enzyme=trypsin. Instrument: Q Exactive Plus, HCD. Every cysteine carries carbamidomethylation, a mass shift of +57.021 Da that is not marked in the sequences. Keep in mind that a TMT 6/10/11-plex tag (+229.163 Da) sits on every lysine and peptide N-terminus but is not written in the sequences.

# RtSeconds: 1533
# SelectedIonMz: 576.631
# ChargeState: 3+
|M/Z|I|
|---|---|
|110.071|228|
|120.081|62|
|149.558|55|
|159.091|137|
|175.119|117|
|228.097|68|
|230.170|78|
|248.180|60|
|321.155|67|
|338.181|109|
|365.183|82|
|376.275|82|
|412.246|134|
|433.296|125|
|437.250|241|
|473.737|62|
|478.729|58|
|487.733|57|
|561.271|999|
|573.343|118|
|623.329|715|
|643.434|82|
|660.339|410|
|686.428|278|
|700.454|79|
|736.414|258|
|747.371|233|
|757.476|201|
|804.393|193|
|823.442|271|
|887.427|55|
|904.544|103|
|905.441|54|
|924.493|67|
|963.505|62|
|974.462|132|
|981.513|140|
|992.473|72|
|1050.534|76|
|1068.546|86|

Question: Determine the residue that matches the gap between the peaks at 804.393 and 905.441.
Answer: Gap: 101.048 | Match: threonine (T) | Residue mass: 101.048

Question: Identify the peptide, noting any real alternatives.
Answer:
* DTDVSGTSLWVYR (confidence 0.99)

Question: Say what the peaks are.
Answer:
159.09	W immonium
175.12	y1
230.17	whole tag
321.16	y2-17
338.18	y2
437.25	y3
561.27	b3
623.33	y4
660.34	b4
736.41	y5
747.37	b5
804.39	b6
823.44	y6
887.43	b7-18
905.44	b7
924.49	y7
963.51	y8-18
974.46	b8-18
981.51	y8
992.47	b8
1050.53	y9-18
1068.55	y9
Likely interfering peptide: ELTIHFGGPLGK, charge 3, m/z 576.35; its peaks: y1 376.28, y2 433.30, b3 573.34, y4 643.43, b4 686.43, y5 700.45, y6 757.48, y7 904.54